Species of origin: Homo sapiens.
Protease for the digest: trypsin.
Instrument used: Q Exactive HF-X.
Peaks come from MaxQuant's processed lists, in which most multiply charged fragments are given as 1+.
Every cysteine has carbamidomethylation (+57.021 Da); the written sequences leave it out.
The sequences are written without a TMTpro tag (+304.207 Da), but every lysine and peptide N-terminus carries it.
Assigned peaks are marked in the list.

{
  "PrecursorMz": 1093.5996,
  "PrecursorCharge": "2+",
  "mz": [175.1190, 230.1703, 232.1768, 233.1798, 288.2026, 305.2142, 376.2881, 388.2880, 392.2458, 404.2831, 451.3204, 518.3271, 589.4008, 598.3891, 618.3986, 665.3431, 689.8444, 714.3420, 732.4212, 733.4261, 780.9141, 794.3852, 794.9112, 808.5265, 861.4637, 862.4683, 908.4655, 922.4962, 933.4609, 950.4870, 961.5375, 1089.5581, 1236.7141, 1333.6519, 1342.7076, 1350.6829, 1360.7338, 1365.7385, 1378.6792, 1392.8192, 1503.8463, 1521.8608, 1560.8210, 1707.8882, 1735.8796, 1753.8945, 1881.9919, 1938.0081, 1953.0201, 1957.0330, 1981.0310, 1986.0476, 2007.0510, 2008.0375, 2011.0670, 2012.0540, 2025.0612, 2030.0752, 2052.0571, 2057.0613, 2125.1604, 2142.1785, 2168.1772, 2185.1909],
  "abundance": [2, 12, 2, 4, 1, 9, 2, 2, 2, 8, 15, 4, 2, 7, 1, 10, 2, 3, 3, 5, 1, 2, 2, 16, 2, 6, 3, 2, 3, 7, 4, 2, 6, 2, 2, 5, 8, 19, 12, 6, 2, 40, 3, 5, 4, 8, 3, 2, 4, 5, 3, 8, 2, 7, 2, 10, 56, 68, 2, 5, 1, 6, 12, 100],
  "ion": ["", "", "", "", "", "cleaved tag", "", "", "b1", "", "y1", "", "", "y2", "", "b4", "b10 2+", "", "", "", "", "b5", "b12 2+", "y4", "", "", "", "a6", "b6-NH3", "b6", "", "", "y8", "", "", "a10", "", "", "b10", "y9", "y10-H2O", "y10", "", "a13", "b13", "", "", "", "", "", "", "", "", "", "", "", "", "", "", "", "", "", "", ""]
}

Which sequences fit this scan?
* STGDERPTTEPLFK, probability 99%

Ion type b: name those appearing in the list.
b1, b4, b5, b6, b10, b12 and b13.

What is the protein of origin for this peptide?
Isoform 2 of Spectrin beta chain, erythrocytic (SPTB, P11277-2), residues 2141 to 2154.